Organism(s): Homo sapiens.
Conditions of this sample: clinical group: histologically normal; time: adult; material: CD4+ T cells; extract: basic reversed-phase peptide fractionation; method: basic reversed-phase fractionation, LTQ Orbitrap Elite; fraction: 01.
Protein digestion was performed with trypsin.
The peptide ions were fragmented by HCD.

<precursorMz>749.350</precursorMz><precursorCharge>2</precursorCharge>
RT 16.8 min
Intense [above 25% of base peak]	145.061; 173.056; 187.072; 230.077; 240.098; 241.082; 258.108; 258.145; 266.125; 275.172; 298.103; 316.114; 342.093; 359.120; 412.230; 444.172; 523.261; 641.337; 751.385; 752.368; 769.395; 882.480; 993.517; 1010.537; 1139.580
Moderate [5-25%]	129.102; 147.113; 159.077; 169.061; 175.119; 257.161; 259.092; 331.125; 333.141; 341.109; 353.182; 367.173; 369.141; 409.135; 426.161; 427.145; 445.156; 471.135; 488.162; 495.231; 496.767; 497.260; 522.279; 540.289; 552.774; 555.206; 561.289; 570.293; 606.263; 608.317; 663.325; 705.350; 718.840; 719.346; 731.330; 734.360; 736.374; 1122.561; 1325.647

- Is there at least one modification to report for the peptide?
  Yes. What should be reported: carbamylation on the N-terminus.

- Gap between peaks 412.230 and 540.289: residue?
  Observed 128.059, residue mass 128.059, matched to glutamine (Q).

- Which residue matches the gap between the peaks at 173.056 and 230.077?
  Taking the difference yields 57.021, in agreement with glycine (G), residue mass 57.021.

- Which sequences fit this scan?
  * [+43.0058]-EGEEQLQTQHQK, firm, 99%

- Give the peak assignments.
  {"y1-H2O+": 129.10, "a1+": 145.06, "y1+": 147.11, "GE-CO internal": 159.08, "GE-H2O internal": 169.06, "b1+": 173.06, "GE internal": 187.07, "b2+": 230.08, "EQ-H2O internal": 240.10, "EE-H2O internal": 241.08, "y2-H2O+": 257.16, "EQ internal": 258.11, "y2-NH3+": 258.15, "EE internal": 259.09, "QH internal": 266.13, "y2+": 275.17, "GEE-H2O internal": 298.10, "GEE internal": 316.11, "a3+": 331.13, "b3-H2O+": 341.11, "b3+": 359.12, "TQH internal": 367.17, "y3+": 412.23, "GEEQ internal": 444.17, "b4+": 488.16, "QTQH internal": 495.23, "y8-H2O++": 496.77, "y8-NH3++": 497.26, "y4-H2O+": 522.28, "y4-NH3+": 523.26, "y4+": 540.29, "y9-H2O++": 561.29, "y9++": 570.29, "y5+": 641.34, "y11++": 663.33, "y6-H2O+": 751.39, "y6-NH3+": 752.37, "y6+": 769.40, "y7+": 882.48, "y8-NH3+": 993.52, "y8+": 1010.54, "y9-NH3+": 1122.56, "y9+": 1139.58, "y11+": 1325.65}

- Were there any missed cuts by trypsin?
  Zero missed sites.